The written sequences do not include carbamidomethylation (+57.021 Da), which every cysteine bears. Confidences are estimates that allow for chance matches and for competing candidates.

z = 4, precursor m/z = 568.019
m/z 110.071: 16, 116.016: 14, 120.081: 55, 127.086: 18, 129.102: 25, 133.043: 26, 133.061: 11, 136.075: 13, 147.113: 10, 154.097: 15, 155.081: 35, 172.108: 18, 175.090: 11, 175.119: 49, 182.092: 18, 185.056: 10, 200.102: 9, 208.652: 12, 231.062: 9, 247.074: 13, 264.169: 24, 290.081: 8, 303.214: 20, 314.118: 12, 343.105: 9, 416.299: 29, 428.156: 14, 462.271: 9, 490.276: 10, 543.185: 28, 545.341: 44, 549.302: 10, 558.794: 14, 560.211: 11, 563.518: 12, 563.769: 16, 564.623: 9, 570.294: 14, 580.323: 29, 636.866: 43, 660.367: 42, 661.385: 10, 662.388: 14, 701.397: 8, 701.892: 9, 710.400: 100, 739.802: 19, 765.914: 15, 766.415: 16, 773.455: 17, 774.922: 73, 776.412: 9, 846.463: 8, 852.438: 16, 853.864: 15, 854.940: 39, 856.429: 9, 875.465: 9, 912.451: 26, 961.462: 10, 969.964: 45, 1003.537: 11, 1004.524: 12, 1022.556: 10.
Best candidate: QAMDDCEFLRTELDELKR, high
Modifications: only the fixed ones
Share of listed intensity explained: 72%
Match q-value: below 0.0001
Observed mass: 2268.047 Da
Fragment matches: y1 at 175.119 | y2 at 303.214 | y3 at 416.299 | y3(2+) at 208.652 | y4 at 545.341 | y5 at 660.367 | y6 at 773.455 | y8 at 1003.537 | y9(2+) at 580.323 | y10(2+) at 636.866 | y11(2+) at 710.400 | y12(2+) at 774.922 | y13(2+) at 854.940 | y13(3+) at 570.294 | y14(2+) at 912.451 | y15(2+) at 969.964 | b2 at 200.102 | y4-H2O(2+) at 264.169 | y11-H2O(2+) at 701.397 | y11-NH3(2+) at 701.892 | y12-H2O(2+) at 765.914 | y12-NH3(2+) at 766.415 | b2-H2O at 182.092 | b3-NH3 at 314.118 | b4-H2O at 428.156 | b5-H2O at 543.185 | b12-H2O(2+) at 739.802 | b14-H2O(2+) at 853.864 | a2 at 172.108 | precursor-H2O(4+) at 563.518 | internal DD at 231.062 | internal MD at 247.074 | internal CE at 290.081 | imm(F) at 120.081 | imm(C(cam)) at 133.043 | precursor-H2O(4+)+i at 563.769

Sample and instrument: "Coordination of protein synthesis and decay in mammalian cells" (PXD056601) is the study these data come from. Sample organism: Mus musculus. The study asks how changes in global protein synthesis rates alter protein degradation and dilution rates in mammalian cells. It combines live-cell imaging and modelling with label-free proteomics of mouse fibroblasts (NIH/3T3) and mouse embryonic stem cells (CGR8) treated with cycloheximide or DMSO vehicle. The digestion used trypsin. Spectra were acquired by HCD fragmentation; the instrument was Orbitrap Exploris 480.